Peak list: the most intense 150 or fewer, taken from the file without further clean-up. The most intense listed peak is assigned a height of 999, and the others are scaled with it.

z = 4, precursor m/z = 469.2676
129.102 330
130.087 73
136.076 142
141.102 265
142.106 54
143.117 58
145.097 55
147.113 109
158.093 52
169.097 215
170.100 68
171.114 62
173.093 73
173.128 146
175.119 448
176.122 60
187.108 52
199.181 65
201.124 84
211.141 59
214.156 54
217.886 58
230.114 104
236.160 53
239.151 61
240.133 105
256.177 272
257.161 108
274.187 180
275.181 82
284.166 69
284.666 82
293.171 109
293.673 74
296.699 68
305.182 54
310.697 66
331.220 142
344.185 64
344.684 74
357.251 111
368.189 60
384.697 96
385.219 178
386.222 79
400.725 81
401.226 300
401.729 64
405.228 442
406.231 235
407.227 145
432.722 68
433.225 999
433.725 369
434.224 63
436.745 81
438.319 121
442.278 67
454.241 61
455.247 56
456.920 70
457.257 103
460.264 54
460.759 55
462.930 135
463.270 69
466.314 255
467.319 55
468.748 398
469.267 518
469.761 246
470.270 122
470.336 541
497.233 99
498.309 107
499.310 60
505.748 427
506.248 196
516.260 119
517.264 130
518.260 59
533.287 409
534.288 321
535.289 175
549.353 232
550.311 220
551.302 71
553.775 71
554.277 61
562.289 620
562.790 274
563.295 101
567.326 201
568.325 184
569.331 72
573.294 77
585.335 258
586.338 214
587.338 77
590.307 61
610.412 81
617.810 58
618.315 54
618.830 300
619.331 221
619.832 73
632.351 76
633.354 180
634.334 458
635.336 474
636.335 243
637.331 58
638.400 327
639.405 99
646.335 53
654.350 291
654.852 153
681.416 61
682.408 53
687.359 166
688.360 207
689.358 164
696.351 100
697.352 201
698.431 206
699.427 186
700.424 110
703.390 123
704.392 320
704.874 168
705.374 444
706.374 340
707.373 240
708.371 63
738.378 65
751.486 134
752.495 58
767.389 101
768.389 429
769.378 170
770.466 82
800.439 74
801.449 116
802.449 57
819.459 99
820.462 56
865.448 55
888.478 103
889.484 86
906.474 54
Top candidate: RVPLTALLNQAHNDRR [99%]
Formula: C79H136N30O23
Calculated monoisotopic mass: 1873.0395 Da
Matched intensity: 29%
Backbone bonds with an ion: 10 of 15
Protein: TRIO and F-actin-binding protein (Triobp, Q99KW3)
Organism: Mus musculus
Stretches of unproven order: R1-V2, P3-L4, N9-Q10, H12-D14
Peak annotations: 562.289 [y9^2], 469.267 [prec^4], 175.119 [y1], 768.389 [y6], 505.748 [y8^2], 638.400 [b6], 618.830 [y10^2], 654.350 [y11^2], 562.790 [y9^2 isotope], 256.177 [b2], 466.314 [b4], 549.353 [b5-18], 619.331 [y10^2 isotope], 697.352 [y5], 506.248 [y8^2 isotope], 704.874 [y12^2], 654.852 [y11^2 isotope], 331.220 [y2], 751.486 [b7], 438.319 [a4], 563.295 [y9^2 2nd isotope], 639.405 [b6 isotope], 497.233 [y8-17^2], 384.697 [y6^2], 275.181 [b5-18^2], 619.832 [y10^2 2nd isotope], 553.775 [y9-17^2], 310.697 [b6-18^2], 554.277 [y9-17^2 isotope], 239.151 [b2-17], 176.122 [y1 isotope], 752.495 [b7 isotope], 467.319 [b4 isotope], 158.093 [y1-17]

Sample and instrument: The sample is from Mus musculus. Experimental condition: strain: NRAS-mutated mouse melanoma cells; material: cultured melanoma cells; medium: HAM F-12 with 10% fetal bovine serum; extract: anti-ARAF immunoprecipitation, on-bead tryptic digest. Digested with trypsin. MS instrument: Q Exactive HF-X | fragmentation: HCD.